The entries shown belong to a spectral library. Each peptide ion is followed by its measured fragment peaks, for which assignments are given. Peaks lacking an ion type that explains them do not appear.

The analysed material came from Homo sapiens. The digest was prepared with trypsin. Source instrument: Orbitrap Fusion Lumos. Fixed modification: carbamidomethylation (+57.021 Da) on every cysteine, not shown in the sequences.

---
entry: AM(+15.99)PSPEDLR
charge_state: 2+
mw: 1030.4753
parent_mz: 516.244
mass: [813.419, 175.119, 219.081, 288.205, 629.325]
height: [1.00, 0.46, 0.29, 0.27, 0.23]
ann: ["y_7", "y_1", "b_2", "y_2", "y_5"]
ID confidence: very strong